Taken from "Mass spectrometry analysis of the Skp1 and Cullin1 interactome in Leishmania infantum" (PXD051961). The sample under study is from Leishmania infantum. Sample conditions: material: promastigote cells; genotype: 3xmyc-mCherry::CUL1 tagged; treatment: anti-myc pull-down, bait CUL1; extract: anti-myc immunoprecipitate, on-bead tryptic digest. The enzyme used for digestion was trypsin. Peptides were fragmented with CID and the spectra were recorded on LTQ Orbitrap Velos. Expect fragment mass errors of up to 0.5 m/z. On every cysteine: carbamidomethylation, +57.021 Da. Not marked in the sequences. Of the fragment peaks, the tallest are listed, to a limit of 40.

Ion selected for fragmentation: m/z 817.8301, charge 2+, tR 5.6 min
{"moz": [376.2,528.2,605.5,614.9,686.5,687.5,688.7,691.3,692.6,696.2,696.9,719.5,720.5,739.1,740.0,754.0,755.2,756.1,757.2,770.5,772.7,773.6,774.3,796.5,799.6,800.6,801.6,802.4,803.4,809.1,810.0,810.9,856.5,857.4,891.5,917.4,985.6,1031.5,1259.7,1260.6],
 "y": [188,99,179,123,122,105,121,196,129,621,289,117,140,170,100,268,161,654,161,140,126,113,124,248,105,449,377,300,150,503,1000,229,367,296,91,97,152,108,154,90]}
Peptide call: [Acetyl]-SDYGDAQHNGGDSGGR
Match probability: 0.90
Elemental formula: C63H91N23O29
Calculated monoisotopic mass: 1633.6353 Da
Precursor mass error: +6.3 ppm
Share of listed intensity explained: 24%
Bonds covered: 5 of 15
Protein: RNA helicase (LINJ_07_0130, A4HT33)
Location: 2-17
Neutral mass: 1633.646 Da
What each peak is: {"376.2": "y4", "605.5": "y7", "696.2": "y14^2+", "719.5": "y8", "809.1": "p-18^2+", "856.5": "y9", "1259.7": "b12", "1260.6": "b12 isotope"}